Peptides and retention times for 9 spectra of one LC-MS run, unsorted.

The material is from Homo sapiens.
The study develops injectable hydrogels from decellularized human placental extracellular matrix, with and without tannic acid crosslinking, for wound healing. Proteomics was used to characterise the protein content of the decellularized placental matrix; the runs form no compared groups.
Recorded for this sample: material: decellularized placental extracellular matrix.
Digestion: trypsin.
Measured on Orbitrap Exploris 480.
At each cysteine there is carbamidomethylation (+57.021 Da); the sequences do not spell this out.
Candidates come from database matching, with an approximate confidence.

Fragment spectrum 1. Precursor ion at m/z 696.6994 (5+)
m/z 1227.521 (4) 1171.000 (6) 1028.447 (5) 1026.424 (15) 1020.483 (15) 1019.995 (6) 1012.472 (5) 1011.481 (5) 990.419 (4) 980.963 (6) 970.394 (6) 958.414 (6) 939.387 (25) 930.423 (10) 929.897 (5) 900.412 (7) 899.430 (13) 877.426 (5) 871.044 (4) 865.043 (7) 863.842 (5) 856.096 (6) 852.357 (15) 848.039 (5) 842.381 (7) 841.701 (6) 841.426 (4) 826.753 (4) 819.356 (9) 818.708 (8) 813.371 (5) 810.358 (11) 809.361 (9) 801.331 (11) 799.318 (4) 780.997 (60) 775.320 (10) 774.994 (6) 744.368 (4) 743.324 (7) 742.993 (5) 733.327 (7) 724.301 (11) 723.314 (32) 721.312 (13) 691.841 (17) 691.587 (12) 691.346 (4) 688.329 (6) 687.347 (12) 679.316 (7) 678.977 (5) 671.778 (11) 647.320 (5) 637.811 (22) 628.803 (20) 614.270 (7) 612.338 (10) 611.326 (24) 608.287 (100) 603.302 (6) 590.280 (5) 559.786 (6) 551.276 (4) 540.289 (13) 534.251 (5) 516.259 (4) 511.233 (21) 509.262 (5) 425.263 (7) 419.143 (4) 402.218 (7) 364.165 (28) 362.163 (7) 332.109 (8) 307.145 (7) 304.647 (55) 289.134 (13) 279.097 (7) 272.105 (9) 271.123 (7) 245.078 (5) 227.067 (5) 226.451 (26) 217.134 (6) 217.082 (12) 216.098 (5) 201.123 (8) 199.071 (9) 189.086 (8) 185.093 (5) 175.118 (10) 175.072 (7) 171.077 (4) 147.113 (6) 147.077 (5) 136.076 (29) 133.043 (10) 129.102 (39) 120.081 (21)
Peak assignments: 147.113 -> y1 +K, 307.145 -> y2 +C, 364.165 -> y3 +G, 511.233 -> y4 +F, 608.287 -> y5 +P, 304.647 -> y5++, 723.314 -> y6 +D, 362.163 -> y6++, 852.357 -> y7 +E, 939.387 -> y8 +S, 1026.424 -> y9 +S, 289.134 -> b2 +CK, 402.218 -> b3 +L, 516.259 -> b4 +N, 744.368 -> b6 +VE, 534.251 -> b9++ +GEH, 1227.521 -> b10 +C, 614.270 -> b10++, 671.778 -> b11++ +D, 721.312 -> b12++ +V, 801.331 -> b13++ +C, 929.897 -> b15++ +KE, 958.414 -> b16++ +G, 1171.000 -> b19++ +FYD, 780.997 -> b19+++, 990.419 -> b25+++, 129.102 -> y1-H2O, 271.123 -> b2-H2O, 272.105 -> b2-NH3, 133.043 -> a1, 147.077 -> SS-CO internal, 175.072 -> SS internal, 189.086 -> SE-CO internal, 199.071 -> SE-H2O internal, 201.123 -> LS internal, 217.082 -> SE internal, 227.067 -> ED-H2O internal, 245.078 -> ED internal, 279.097 -> YD internal, 332.109 -> SED internal, 419.143 -> SSED internal, 120.081 -> immonium F, 136.076 -> immonium Y
Match: CKLNVEGEHCDVCKEGFYDLSSEDPFGCK
ID confidence: 99%
Competing matches: none close
RT: 101.4 min

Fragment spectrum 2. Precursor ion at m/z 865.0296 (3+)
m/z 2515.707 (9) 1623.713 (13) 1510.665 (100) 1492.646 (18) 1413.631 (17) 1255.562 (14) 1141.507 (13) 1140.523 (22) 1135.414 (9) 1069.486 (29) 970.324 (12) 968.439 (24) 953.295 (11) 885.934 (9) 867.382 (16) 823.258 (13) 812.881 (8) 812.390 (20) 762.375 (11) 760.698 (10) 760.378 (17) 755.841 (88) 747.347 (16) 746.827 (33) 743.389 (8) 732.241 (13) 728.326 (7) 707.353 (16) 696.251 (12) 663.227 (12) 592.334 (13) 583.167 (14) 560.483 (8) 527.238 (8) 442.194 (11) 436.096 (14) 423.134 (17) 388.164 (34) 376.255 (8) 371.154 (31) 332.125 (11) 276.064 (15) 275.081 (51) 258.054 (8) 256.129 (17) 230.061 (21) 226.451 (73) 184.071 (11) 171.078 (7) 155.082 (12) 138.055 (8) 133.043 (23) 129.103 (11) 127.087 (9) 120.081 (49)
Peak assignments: 376.255 -> y3 +TKK, 592.334 -> y5 +SE, 707.353 -> y6 +D, 867.382 -> y7 +C, 968.439 -> y8 +T, 1069.486 -> y9 +T, 1140.523 -> y10 +A, 1255.562 -> y11 +D, 1413.631 -> y13 +GT, 1510.665 -> y14 +P, 755.841 -> y14++, 812.390 -> y15++ +L, 275.081 -> b2 +CN, 388.164 -> b3 +L, 663.227 -> b5 +CD, 823.258 -> b6 +C, 970.324 -> b7 +F, 129.103 -> y1-H2O, 1492.646 -> y14-H2O, 746.827 -> y14-H2O++, 258.054 -> b2-NH3, 953.295 -> b7-NH3, 133.043 -> a1, 127.087 -> PG-CO internal, 155.082 -> PG internal, 256.129 -> PGT internal, 276.064 -> CD internal, 423.134 -> DCF internal, 436.096 -> CDC internal, 442.194 -> PGTDA internal, 583.167 -> CDCF internal, 120.081 -> immonium F
Match: CNLCDCFLPGTDATTCDSETKK
ID confidence: 99%
Competing matches: none close
RT: 84.3 min

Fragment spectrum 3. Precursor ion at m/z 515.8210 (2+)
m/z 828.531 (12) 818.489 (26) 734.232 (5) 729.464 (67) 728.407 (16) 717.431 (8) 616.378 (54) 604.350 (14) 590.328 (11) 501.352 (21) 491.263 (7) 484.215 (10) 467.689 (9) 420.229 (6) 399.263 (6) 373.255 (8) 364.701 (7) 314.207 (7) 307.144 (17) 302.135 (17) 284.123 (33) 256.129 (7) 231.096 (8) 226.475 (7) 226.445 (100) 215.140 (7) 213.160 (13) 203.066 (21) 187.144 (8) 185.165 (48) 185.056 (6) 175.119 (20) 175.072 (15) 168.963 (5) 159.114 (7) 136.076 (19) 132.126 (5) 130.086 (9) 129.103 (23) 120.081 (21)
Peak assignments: 307.144 -> y2 +CK, 420.229 -> y3 +L, 491.263 -> y4 +A, 604.350 -> y5 +L, 717.431 -> y6 +L, 818.489 -> y7 +T, 213.160 -> b2 +LV, 314.207 -> b3 +T, 129.103 -> y1-H2O, 130.086 -> y1-NH3, 185.165 -> a2, 399.263 -> TLLA internal
Match: LVTLLALCK
ID confidence: 99%
Competing matches: none close
RT: 85.3 min

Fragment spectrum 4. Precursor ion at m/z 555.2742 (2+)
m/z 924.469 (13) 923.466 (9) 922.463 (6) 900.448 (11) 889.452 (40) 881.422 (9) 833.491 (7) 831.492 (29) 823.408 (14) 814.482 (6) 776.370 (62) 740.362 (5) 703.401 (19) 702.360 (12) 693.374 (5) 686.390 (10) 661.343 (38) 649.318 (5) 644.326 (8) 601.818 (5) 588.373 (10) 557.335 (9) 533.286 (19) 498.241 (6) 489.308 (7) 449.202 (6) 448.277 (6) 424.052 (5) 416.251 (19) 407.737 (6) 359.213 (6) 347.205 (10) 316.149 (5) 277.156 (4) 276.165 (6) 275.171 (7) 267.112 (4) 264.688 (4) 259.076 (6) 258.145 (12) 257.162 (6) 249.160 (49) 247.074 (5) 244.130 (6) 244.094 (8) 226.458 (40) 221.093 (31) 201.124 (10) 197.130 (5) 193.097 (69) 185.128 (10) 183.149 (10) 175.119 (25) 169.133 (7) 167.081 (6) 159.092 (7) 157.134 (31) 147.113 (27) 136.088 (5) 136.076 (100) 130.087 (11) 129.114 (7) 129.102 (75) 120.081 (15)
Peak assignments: 175.119 -> y1 +R, 276.165 -> y2 +T, 347.205 -> y3 +A, 533.286 -> y4 +W, 661.343 -> y5 +Q, 776.370 -> y6 +D, 889.452 -> y7 +L, 221.093 -> b2 +GY, 449.202 -> b4 +LD, 193.097 -> a2, 244.094 -> DQ internal, 129.114 -> immonium R, 136.076 -> immonium Y, 159.092 -> immonium W
Match: GYLDQWATR
ID confidence: 99%
Competing matches: none close
Further peaks fit a co-eluting peptide: YLKDVTLQK, charge 2, m/z 554.32; its peaks: 147.113 -> y1, 275.171 -> y2, 277.156 -> b2, 489.308 -> y4, 588.373 -> y5, 703.401 -> y6, 831.492 -> y7
RT: 88.6 min

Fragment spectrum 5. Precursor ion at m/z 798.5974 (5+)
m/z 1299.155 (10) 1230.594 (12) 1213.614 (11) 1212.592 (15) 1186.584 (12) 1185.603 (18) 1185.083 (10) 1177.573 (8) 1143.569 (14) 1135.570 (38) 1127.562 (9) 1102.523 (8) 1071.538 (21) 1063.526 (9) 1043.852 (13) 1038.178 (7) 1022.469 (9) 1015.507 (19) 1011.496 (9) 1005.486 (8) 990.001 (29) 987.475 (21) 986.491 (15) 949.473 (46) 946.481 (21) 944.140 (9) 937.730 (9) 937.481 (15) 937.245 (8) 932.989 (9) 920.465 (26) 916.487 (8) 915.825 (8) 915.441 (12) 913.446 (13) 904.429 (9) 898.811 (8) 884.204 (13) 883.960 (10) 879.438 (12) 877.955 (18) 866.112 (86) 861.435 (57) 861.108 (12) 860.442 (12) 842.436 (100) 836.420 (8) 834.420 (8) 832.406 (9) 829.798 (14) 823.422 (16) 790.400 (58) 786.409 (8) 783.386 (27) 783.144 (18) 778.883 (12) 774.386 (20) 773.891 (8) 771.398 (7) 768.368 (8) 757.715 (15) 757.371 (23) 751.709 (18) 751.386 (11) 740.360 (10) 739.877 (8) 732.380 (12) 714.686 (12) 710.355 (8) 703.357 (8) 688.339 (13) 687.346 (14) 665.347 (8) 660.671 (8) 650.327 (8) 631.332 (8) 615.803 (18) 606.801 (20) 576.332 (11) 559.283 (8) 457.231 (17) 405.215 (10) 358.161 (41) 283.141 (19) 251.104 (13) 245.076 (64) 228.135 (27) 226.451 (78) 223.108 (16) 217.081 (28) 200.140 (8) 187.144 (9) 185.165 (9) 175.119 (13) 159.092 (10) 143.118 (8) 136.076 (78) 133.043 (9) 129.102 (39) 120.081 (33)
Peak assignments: 175.119 -> y1 +R, 576.332 -> y10++, 834.420 -> y14++, 877.955 -> y15++ +S, 946.481 -> y16++ +H, 631.332 -> y16+++, 990.001 -> y17++ +S, 1071.538 -> y18++ +Y, 714.686 -> y18+++, 1135.570 -> y19++ +Q, 757.371 -> y19+++, 1185.083 -> y20++ +V, 790.400 -> y20+++, 823.422 -> y21+++ +V, 842.436 -> y22+++ +G, 866.112 -> y23+++ +A, 920.465 -> y24+++ +Y, 949.473 -> y25+++ +S, 245.076 -> b2 +DE, 358.161 -> b3 +L, 457.231 -> b4 +V, 732.380 -> b6 +KF, 861.435 -> b7 +E, 1015.507 -> b9 +PG, 1143.569 -> b10 +Q, 1230.594 -> b11 +S, 615.803 -> b11++, 860.442 -> b16++, 228.135 -> y4-NH3++, 937.481 -> y16-H2O++, 1212.592 -> b11-H2O, 606.801 -> b11-H2O++, 688.339 -> b12-H2O++, 915.441 -> b17-H2O++, 217.081 -> a2, 223.108 -> SY-CO internal, 251.104 -> SY internal, 283.141 -> PGQ internal, 405.215 -> KFE internal, 120.081 -> immonium F, 136.076 -> immonium Y
Match: DELVKFEPGQSYAGVVQYSHSQMQEHVSLRSPSIR
ID confidence: 99%
Competing matches: none close
RT: 103.2 min

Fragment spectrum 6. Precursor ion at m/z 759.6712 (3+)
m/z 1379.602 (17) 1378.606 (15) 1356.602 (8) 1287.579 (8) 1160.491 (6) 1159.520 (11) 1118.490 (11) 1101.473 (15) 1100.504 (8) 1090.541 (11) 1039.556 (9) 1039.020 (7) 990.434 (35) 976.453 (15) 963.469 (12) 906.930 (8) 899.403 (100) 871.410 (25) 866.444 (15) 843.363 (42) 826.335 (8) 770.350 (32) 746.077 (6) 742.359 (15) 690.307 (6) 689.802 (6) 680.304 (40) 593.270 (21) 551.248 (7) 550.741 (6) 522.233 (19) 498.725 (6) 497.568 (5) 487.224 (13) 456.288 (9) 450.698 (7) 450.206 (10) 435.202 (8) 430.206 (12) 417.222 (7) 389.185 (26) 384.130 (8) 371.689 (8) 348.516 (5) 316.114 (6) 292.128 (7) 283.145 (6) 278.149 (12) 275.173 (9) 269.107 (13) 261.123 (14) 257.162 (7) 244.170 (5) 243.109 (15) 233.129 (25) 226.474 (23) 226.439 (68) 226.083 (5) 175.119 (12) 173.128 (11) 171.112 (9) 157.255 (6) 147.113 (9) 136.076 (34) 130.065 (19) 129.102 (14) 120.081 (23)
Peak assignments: 147.113 -> y1 +K, 275.173 -> y2 +Q, 435.202 -> y3 +C, 522.233 -> y4 +S, 593.270 -> y5 +A, 680.304 -> y6 +S, 843.363 -> y7 +Y, 990.434 -> y8 +F, 1118.490 -> y9 +Q, 1378.606 -> y11 +PY, 689.802 -> y11++, 430.206 -> b4, 487.224 -> b5 +G, 770.350 -> b7 +PW, 899.403 -> b8 +E, 450.206 -> b8++, 498.725 -> b9++ +P, 1159.520 -> b10 +Y, 1287.579 -> b11 +Q, 129.102 -> y1-H2O, 257.162 -> y2-H2O, 826.335 -> y7-NH3, 1101.473 -> y9-NH3, 550.741 -> y9-H2O++, 551.248 -> y9-NH3++, 742.359 -> a7, 871.410 -> a8, 233.129 -> PY-CO internal, 261.123 -> PY internal, 292.128 -> YQ internal, 389.185 -> PYQ internal, 120.081 -> immonium F, 136.076 -> immonium Y, 690.307 -> y11++ M+1, 1379.602 -> y11 M+1
Match: SRADGPWEPYQFYSASCQK
ID confidence: 99%
Competing matches: none close
RT: 95.3 min

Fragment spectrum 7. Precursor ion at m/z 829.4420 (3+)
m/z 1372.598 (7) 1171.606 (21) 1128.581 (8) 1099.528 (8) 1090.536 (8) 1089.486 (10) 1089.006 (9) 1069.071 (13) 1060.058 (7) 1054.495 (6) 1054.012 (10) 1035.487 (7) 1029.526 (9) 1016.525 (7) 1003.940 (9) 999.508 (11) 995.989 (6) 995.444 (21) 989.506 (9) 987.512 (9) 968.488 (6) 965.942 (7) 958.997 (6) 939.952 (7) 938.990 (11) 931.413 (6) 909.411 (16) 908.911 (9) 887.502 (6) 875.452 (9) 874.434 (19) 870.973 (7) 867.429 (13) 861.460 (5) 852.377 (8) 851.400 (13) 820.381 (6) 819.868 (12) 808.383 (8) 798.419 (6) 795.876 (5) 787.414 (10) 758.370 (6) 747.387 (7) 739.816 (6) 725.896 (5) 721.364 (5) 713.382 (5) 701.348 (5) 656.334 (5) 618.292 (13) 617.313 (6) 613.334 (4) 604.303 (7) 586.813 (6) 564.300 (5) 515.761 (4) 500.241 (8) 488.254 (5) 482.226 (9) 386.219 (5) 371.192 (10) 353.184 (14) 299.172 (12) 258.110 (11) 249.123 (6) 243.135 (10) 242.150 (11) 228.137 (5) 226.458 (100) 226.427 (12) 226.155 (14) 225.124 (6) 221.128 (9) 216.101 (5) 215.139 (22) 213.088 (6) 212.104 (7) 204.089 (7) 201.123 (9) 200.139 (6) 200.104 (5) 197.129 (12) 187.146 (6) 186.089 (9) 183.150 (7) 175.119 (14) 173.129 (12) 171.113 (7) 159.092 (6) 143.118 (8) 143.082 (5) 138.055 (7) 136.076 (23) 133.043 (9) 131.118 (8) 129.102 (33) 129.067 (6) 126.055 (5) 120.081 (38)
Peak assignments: 175.119 -> y1 +R, 386.219 -> y3 +NP, 613.334 -> y5 +NL, 787.414 -> y7 +SS, 874.434 -> y8 +S, 987.512 -> y9 +I, 1171.606 -> y11 +PS, 938.990 -> y17++, 249.123 -> b2 +FT, 747.387 -> b6, 989.506 -> b8 +LE, 1090.536 -> b9 +T, 861.460 -> y16-H2O++, 798.419 -> b14-NH3++, 221.128 -> a2, 120.081 -> immonium F
Match: FTFTLHLETPKPSISSSNLNPR
ID confidence: 98%
Competing matches: none close
RT: 101.5 min

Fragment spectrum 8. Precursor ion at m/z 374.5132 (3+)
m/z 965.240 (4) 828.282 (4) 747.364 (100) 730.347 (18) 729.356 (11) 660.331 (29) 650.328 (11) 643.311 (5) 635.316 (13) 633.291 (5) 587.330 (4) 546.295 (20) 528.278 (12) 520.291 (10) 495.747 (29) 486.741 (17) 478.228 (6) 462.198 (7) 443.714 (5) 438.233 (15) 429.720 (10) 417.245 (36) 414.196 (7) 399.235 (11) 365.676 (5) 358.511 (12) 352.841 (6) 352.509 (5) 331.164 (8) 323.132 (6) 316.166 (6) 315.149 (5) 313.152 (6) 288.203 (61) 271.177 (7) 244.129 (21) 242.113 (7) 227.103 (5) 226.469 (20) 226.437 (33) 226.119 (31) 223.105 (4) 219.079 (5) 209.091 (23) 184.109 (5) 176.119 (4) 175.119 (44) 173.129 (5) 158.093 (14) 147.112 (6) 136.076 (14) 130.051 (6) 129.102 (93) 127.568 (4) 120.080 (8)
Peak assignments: 175.119 -> y1 +R, 288.203 -> y2 +L, 417.245 -> y3 +E, 660.331 -> y5 +NE, 747.364 -> y6 +S, 438.233 -> y7++ +K, 495.747 -> y8++ +D, 462.198 -> b4, 158.093 -> y1-NH3, 271.177 -> y2-NH3, 399.235 -> y3-H2O, 528.278 -> y4-H2O, 643.311 -> y5-NH3, 729.356 -> y6-H2O, 429.720 -> y7-NH3++, 486.741 -> y8-H2O++, 219.079 -> a2, 244.129 -> DK internal
Match: MDKSNEELR
ID confidence: 99%
Competing matches: none close
RT: 63.3 min

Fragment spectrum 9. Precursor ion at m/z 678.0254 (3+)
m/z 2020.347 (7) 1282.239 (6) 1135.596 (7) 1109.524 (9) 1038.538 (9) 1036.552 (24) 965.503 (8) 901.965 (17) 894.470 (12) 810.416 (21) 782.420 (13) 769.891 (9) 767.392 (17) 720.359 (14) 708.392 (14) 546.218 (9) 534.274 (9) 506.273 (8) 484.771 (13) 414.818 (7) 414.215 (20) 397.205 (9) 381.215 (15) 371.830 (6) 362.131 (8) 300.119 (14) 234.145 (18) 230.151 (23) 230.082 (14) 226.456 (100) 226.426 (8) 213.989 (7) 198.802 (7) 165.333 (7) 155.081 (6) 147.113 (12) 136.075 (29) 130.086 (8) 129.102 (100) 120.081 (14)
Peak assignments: 147.113 -> y1 +K, 234.145 -> y2 +S, 381.215 -> y3 +F, 708.392 -> y6 +DVI, 894.470 -> y7 +W, 965.503 -> y8 +A, 1036.552 -> y9 +A, 901.965 -> y15++, 230.151 -> b2 +TK, 720.359 -> b12++, 769.891 -> b13++ +V, 129.102 -> y1-H2O, 130.086 -> y1-NH3, 120.081 -> immonium F
Match: TKTWKDHVAAWDVIFSK
ID confidence: 99%
Competing matches: none close
RT: 103.2 min